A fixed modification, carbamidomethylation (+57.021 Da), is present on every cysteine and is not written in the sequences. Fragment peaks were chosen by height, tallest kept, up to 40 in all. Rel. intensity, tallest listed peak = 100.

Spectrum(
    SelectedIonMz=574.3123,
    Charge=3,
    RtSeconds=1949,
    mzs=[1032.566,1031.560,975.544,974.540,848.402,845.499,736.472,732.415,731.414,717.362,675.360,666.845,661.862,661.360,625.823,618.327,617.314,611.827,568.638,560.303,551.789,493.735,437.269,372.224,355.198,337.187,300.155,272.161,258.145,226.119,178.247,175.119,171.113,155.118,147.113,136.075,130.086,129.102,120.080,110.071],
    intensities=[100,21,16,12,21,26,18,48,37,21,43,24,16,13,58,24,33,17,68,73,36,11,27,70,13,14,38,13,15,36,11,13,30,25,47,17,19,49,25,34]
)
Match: [Delta:H(2)C(2)]-KGVILQAHMDMVPQK
Reliability: likely
Alternative assignments: none
Neutral mass: 1719.915 Da
Peak assignments: y1 +K = 147.11, y3 +PQ = 372.22, y6 +DMV = 717.36, y7 +M = 848.40, b1 +[Delta:H(2)C(2)]-K = 155.12, b7 = 736.47, b8^2 +H = 437.27, b10^2 +MD = 560.30, b11^2 +M = 625.82, b12^2 +V = 675.36, y1-18 = 129.10, y1-17 = 130.09, y2-17 = 258.15, y3-17 = 355.20, b10-17^2 = 551.79, b11-17^2 = 617.31, b12-17^2 = 666.85, precursor-17^3 = 568.64, internal-PQ = 226.12, H immonium = 110.07

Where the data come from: The sample derives from Prevotella intermedia ATCC 25611 = DSM 20706. Sample conditions: strain: ATCC 25611. Proteins were subjected to digestion with trypsin. Data were collected on Orbitrap Fusion Lumos.